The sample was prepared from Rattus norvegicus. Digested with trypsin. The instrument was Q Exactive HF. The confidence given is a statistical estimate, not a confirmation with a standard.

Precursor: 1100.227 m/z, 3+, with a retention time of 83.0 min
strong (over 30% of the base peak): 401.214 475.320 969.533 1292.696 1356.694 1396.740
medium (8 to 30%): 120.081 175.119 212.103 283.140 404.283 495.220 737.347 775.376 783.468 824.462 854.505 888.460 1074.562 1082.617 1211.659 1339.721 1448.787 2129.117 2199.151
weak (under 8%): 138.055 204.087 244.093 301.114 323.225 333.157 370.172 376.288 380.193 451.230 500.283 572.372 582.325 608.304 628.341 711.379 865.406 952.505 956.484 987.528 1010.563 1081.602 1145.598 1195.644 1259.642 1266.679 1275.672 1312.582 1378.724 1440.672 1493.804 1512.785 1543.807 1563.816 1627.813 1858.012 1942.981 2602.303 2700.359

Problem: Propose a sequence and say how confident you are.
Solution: (tmtpro)-VAPPNADLEQGFQDGVPNASVIM(ox)QVPER, probability 0.99

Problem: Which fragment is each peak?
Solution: 120.081 -> imm F, 175.119 -> y(1), 212.103 -> PN internal, 244.093 -> QD internal, 283.140 -> PNA internal, 301.114 -> NAD internal, 333.157 -> QGF internal, 370.172 -> PNAS internal, 376.288 -> a(1), 380.193 -> APPN internal, 401.214 -> y(3), 404.283 -> b(1), 475.320 -> b(2), 495.220 -> PPNAD internal, 500.283 -> y(4), 572.372 -> b(3), 582.325 -> PNASVI internal, 608.304 -> PPNADL internal, 628.341 -> y(5), 711.379 -> y(6)-CH4SO, 775.376 -> y(6), 783.468 -> b(5), 824.462 -> y(7)-CH4SO, 854.505 -> b(6), 888.460 -> y(7), 952.505 -> b(7)-NH3, 969.533 -> b(7), 987.528 -> y(8), 1010.563 -> y(9)-CH4SO, 1074.562 -> y(9), 1081.602 -> y(10)-CH4SO, 1082.617 -> b(8), 1145.598 -> y(10), 1195.644 -> y(11)-CH4SO, 1211.659 -> b(9), 1259.642 -> y(11), 1292.696 -> y(12)-CH4SO, 1339.721 -> b(10), 1356.694 -> y(12), 1378.724 -> b(11)-H2O, 1396.740 -> b(11), 1448.787 -> y(14)-CH4SO, 1512.785 -> y(14), 1543.807 -> b(12), 1563.816 -> y(15)-CH4SO, 1627.813 -> y(15), 1942.981 -> b(16)

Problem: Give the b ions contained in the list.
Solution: b1, b2, b3, b5, b6, b7, b8, b9, b10, b11, b12 and b16.

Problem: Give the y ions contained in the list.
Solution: y1, y3, y4, y5, y6, y7, y8, y9, y10, y11, y12, y14 and y15.

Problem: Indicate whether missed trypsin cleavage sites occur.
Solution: Missed sites: 0.